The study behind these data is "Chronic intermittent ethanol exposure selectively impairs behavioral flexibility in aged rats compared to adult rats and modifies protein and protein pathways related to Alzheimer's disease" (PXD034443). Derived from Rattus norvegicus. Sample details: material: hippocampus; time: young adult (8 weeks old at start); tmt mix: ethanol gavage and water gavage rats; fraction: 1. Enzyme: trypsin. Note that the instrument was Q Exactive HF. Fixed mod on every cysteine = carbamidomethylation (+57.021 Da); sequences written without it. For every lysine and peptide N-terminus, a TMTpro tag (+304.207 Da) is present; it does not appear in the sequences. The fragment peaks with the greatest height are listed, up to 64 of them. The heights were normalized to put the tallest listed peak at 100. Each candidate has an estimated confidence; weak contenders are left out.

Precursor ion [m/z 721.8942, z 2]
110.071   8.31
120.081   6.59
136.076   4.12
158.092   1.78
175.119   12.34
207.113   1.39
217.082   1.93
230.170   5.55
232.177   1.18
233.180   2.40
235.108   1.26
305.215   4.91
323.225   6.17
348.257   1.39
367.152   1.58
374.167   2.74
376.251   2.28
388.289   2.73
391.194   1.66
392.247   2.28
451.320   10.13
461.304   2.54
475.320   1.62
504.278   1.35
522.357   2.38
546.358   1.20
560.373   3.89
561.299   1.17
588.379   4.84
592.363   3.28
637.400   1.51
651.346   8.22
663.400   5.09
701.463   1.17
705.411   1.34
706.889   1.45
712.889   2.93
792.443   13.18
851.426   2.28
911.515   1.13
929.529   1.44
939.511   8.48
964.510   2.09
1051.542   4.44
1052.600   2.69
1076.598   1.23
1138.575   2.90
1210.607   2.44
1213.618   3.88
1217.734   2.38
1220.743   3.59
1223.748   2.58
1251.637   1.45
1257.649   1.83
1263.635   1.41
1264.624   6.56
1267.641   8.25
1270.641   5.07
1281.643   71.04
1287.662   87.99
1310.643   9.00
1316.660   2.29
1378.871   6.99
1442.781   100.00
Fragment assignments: 175.119 is y1; 391.194 is y3; 504.278 is y4; 651.346 is y5; 851.426 is y7; 964.510 is y8; 1051.542 is y9; 392.247 is b1; 592.363 is b3; 663.400 is b4; 792.443 is b5; 939.511 is b6; 1052.600 is b7; 158.092 is y1-NH3; 374.167 is y3-NH3; 911.515 is a6; 712.889 is precursor-H2O 2+; 1442.781 is precursor; 120.081 is imm F; 305.215 is cleaved tag
Proposed peptide: SSLAEFISER, 99%
Modified residues: only the fixed ones | Monoisotopic mass: 1441.7737 Da | Explained intensity: 39% | Cleavages seen: 8 of 9 | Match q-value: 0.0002 | Protein: GPI-anchor transamidase component PIGU (Pigu, Q8CHJ1) | Position in protein: 22-31 | Neutral mass: 1441.774 Da